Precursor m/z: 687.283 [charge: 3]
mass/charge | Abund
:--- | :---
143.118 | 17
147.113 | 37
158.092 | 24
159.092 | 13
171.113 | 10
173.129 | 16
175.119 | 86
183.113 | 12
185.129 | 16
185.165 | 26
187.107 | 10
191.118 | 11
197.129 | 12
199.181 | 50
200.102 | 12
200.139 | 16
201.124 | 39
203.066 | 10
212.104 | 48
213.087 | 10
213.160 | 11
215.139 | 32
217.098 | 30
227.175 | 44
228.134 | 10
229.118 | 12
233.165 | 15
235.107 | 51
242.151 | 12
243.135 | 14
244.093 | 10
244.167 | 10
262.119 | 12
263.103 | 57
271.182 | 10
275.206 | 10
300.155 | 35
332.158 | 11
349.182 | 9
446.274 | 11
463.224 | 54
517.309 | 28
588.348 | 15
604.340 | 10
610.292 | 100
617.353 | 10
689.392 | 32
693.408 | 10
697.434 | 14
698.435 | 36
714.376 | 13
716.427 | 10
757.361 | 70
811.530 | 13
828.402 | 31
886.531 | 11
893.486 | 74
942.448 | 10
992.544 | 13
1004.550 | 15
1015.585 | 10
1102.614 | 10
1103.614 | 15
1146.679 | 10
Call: FDFDSDEDFNAFFNSSR (99%)
Chemical formula: C92H118N22O33
Backbone bonds with an ion: 8 of 16
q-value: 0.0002
Organism: Homo sapiens
Precursor neutral mass: 2058.827 Da
Stretches of unproven order: F1-D2, F3-F9
Annotated peaks:
175.119  y(1) +R
349.182  y(3) +SS
463.224  y(4) +N
610.292  y(5) +F
757.361  y(6) +F
828.402  y(7) +A
942.448  y(8) +N
263.103  b(2) +FD
158.092  y(1)-17
332.158  y(3)-17
235.107  a(2)

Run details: The origin of the sample is Homo sapiens. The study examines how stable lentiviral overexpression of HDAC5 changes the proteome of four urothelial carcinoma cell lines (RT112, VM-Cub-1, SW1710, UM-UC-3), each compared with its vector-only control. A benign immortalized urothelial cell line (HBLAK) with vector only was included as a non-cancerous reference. Digestion protease: trypsin. These are HCD spectra acquired on Q Exactive.